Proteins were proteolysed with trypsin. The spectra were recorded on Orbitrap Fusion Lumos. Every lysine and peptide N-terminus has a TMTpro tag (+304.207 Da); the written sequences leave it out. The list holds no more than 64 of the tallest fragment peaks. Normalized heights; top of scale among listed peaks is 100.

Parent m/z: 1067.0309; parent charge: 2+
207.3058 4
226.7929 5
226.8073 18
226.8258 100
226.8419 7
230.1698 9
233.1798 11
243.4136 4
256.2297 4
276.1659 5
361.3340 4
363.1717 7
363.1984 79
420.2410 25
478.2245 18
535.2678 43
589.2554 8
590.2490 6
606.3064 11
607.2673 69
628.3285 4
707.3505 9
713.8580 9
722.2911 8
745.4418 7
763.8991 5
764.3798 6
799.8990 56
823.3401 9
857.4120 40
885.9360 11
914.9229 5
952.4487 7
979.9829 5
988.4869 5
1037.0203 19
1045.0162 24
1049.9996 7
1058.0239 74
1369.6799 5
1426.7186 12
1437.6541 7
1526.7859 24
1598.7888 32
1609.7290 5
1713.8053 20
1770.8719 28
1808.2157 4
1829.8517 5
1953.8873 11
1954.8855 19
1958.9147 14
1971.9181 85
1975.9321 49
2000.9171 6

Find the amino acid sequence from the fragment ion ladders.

Precursor m/z 1067.0309, charge 2+, neutral mass 2132.047 Da.

y-ion ladder, read starting at the C-terminus, from H2O plus a proton (19.018):
y2 276.1659: +257.1481 = possibly R + T
y3 363.1984: +87.0325 = S
y4 478.2245: +115.0261 = D
y5 607.2673: +129.0428 = E
y6 722.2911: +115.0238 = D
y7 823.3401: +101.0490 = T
y9 1369.6799: +546.3398 = possibly K(+304.21) + N
y10 1426.7186: +57.0387 = G
y12 1598.7888: +172.0702 = possibly A + T
y13 1713.8053: +115.0165 = D
What remains between the final y ion and the whole peptide (MH+)? 419.25 = D with the terminal +304.21

b ladder from the N-terminus, baseline proton = 1.007:
b1 420.2410: +419.2337 = D with the terminal +304.21
b2 535.2678: +115.0268 = D
b3 606.3064: +71.0386 = A
b4 707.3505: +101.0441 = T
b5 764.3798: +57.0293 = G
b? 1526.7859: +762.4061 = an unresolved gap
b? 1770.8719: +244.0860 = possibly D + E, or M(+15.99) + P
End of the b ladder to MH+ - H2O: 344.17 = an unresolved gap

What the steps support is DDATG<546.3398>TDEDS<257.1481>; they leave the rest open.

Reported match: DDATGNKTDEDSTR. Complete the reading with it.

546.3398: NK[TMTpro], 546.345 by calculation
257.1481: TR, 257.149 by calculation
Calculated mass 2132.048 Da; observed 2132.047 Da.

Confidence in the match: secure
Fragment assignments: 276.1659 [y_2], 363.1984 [y_3], 420.2410 [b_1], 478.2245 [y_4], 535.2678 [b_2], 589.2554 [y_5-H2O], 606.3064 [b_3], 607.2673 [y_5], 628.3285 [y_8^2], 707.3505 [b_4], 713.8580 [y_10^2], 722.2911 [y_6], 763.8991 [b_9^2], 764.3798 [b_5], 799.8990 [y_12^2], 823.3401 [y_7], 857.4120 [y_13^2], 885.9360 [b_11^2], 979.9829 [b_13^2], 1058.0239 [prec-H2O^2], 1369.6799 [y_9], 1426.7186 [y_10], 1526.7859 [b_9], 1598.7888 [y_12], 1713.8053 [y_13], 1770.8719 [b_11]